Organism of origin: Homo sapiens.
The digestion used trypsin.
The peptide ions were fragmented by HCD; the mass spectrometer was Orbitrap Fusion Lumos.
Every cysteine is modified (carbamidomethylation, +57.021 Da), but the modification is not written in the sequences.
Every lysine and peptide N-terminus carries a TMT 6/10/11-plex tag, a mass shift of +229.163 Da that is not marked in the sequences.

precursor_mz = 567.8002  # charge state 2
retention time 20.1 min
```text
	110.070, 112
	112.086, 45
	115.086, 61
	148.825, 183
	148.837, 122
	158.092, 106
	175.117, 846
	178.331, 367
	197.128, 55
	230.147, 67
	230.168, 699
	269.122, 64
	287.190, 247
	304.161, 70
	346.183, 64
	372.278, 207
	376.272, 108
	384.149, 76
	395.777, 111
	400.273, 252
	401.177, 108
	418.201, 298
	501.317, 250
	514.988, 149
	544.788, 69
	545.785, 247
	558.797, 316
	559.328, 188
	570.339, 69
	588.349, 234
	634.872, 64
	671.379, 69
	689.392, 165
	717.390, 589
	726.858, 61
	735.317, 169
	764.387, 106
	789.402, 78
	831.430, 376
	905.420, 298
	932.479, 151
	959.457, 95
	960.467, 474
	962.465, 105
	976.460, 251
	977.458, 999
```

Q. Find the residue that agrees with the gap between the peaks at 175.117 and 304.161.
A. The interval measures 129.044 and matches glutamate (E), residue mass 129.043.

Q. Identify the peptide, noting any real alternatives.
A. GITSENER
Match probability: 99%

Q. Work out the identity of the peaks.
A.
175.117  y1
304.161  y2
418.201  y3
735.317  y6
287.190  b1
400.273  b2
501.317  b3
588.349  b4
717.390  b5
831.430  b6
960.467  b7
158.092  y1-NH3
401.177  y3-NH3
570.339  b4-H2O
372.278  a2
689.392  a5
932.479  a7
558.797  prec-H2O++
112.086  immonium R-NH3
230.168  cleaved tag

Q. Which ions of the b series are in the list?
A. b1, b2, b3, b4, b5, b6 and b7.

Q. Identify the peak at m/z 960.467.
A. m/z 960.467: b7, the first 7 residues (GITSENE), charge 1+.

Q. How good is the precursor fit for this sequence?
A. The m/z should be 567.8013 in theory, so the error is -1.9 ppm.